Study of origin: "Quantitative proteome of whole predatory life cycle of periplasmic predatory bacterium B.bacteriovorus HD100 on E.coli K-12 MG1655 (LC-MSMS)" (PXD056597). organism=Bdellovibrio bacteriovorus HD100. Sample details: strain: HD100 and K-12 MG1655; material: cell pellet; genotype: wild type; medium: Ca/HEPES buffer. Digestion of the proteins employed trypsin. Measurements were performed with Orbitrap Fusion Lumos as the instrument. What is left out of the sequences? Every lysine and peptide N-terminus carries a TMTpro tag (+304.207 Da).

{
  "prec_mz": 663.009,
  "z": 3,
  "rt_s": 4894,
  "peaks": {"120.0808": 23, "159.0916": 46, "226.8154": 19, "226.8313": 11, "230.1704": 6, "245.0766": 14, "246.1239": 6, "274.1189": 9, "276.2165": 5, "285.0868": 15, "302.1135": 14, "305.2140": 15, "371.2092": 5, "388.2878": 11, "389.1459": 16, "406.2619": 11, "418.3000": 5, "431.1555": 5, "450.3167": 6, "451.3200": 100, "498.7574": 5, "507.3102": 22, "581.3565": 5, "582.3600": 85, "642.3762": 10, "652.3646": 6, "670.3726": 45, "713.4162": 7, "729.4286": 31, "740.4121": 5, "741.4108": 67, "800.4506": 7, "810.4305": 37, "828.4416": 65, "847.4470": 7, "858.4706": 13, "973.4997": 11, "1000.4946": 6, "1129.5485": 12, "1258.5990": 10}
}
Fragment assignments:
451.3200: y1+ +K
582.3600: y2+ +M
729.4286: y3+ +F
858.4706: y4+ +E
973.4997: y5+ +D
406.2619: b1+ +T
507.3102: b2+ +T
670.3726: b3+ +Y
741.4108: b4+ +A
828.4416: b5+ +S
1129.5485: b7+ +WD
1258.5990: b8+ +E
652.3646: b3-H2O+
810.4305: b5-H2O+
642.3762: a3+
713.4162: a4+
800.4506: a5+
245.0766: int(DE)
246.1239: int(SW-CO)
274.1189: int(SW)
302.1135: int(WD)
389.1459: int(SWD)
431.1555: int(WDE)
120.0808: imm F
159.0916: imm W
305.2140: cleaved tag
Suggested sequence: TTYASWDEFMK (99%)
Chemical formula: C79[13C]14H137N15[15N]4O26S
Calculated mass: 1986.0054 Da
Explained intensity: 86%
Bonds covered: 10 of 10
Source protein: RNA methyltransferase, TrmH family, group 1 (Bd3538, Q6MHK3)
Precursor neutral mass: 1986.005 Da